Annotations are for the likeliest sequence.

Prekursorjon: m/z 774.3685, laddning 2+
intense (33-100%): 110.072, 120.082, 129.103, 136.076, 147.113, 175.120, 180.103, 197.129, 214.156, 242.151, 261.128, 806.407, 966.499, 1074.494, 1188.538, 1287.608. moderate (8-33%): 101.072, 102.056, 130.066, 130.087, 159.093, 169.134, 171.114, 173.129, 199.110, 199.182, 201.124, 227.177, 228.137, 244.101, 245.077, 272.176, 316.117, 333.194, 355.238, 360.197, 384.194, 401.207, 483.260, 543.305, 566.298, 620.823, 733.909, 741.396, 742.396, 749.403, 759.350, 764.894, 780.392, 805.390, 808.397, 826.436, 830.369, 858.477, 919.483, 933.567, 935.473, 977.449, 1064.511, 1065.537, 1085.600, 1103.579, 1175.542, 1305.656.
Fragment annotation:
- 175.120: y1 +R
- 830.369: y6
- 977.449: y7 +F
- 1074.494: y8 +P
- 1188.538: y9 +N
- 1287.608: y10 +V
- 261.128: b2 +LM(+15.99)
- 360.197: b3 +V
- 197.129: b2-CH4SO
- 102.056: imm. E
- 120.082: imm. F
- 136.076: imm. Y
Shortlist:
- LM(+15.99)VNPFAYEEYR [0.99]
Molecular formula: C71H102N16O21S
Error: +6.3 ppm
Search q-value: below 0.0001
Source protein: Nucleolar protein 10 (NOL10, Q9BSC4)
Protein positions: 414-425
Order not fixed by the main ion series: L1-M2, A7-Y11
Probable co-eluting peptide: QILQEEGPTAFWK, 2+, precursor 773.90. Ions: y1 147.113, b2 242.151, y2 333.194, b3 355.238, y6 749.403, y8 935.473, y9 1064.511, y11 1305.656

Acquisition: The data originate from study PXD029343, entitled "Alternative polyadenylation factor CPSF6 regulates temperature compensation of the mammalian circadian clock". The biological source of the sample is Homo sapiens. Recorded for this sample: strain: U-2 OS; material: cells. The sample was digested using trypsin. Instrument: Q Exactive HF (fragmentation by HCD).